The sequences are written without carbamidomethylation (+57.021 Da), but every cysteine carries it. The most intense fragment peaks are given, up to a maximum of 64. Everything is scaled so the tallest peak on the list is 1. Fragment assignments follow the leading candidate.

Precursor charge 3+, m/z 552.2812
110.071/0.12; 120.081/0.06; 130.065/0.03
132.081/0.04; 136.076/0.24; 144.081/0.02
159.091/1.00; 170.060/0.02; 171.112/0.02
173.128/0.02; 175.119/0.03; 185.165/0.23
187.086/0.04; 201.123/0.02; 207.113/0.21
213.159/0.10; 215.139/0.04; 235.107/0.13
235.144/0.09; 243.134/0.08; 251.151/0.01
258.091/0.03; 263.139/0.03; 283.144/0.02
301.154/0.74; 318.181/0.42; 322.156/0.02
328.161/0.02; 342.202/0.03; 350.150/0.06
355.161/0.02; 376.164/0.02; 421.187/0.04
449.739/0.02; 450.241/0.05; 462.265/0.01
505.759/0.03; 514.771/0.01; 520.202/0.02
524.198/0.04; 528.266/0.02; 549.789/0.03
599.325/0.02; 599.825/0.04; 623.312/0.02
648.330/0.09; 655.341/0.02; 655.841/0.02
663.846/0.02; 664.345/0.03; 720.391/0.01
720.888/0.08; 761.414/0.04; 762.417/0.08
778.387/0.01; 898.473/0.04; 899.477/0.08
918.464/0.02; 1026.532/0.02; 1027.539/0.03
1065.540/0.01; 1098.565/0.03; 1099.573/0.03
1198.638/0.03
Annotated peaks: none made
Candidates, best first: none found
Precursor neutral mass: 1653.822 Da

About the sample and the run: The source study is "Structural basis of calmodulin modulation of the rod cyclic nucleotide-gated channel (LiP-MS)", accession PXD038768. Origin (species): Bos taurus. Experimental condition: material: rod outer segment membranes. The protease used was trypsin. Spectra from Orbitrap Exploris 480, fragmentation method HCD.